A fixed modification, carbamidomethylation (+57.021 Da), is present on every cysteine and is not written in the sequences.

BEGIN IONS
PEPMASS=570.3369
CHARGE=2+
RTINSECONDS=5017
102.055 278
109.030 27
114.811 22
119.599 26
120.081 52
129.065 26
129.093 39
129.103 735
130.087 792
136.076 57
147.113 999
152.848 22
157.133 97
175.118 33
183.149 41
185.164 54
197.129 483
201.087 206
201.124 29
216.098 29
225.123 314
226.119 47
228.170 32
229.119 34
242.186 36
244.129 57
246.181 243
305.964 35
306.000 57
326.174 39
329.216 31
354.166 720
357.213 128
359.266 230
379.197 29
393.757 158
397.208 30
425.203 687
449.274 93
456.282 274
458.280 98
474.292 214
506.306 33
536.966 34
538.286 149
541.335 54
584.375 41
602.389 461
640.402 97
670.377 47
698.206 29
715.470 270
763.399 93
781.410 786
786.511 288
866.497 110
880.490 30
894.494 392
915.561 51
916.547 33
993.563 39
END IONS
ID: [-17.0265]-QLEALKDIVK
How sure: 99%
Mods: cyclisation to pyroglutamate on the N-terminus
Formula: C52H90N12O16
Explained intensity: 90%
Cleavages seen: 8 of 9
From protein: mannose-1-phosphate guanylyltransferase (manC, Q183L6)
Protein's organism: Clostridioides difficile
Neutral mass: 1138.659 Da
Residues whose order the peaks leave open: Q1-L2
Annotated peaks: y1 147.113; y1-NH3 130.087; b7 781.410; y1-H2O 129.103; b3 354.166; b4 425.203; a2 197.129; y5 602.389; b8 894.494; b2 225.123; y7 786.511; Imm-E 102.055; y4-H2O 456.282; y6 715.470; y2 246.181; y3 359.266; y4 474.292; EA internal 201.087; y7++ 393.757; b5 538.286; LKD internal 357.213; a8 866.497; y8++ 458.280; b7-H2O 763.399; y8-H2O++ 449.274; KD internal 244.129; y5-H2O 584.375; a3 326.174; b9 993.563; LK internal 242.186; DI internal 229.119; y9-NH3++ 506.306; y2-H2O 228.170; a4 397.208; DI-CO internal 201.124

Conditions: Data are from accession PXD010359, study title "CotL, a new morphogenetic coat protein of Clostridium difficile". The sample was obtained from Clostridioides difficile 630. Conditions of this sample: strain: 630; material: spores; extract: total spore proteins, urea 8 M. Peptides were produced with trypsin as the protease. MS2 spectra: HCD, acquired on Q Exactive HF.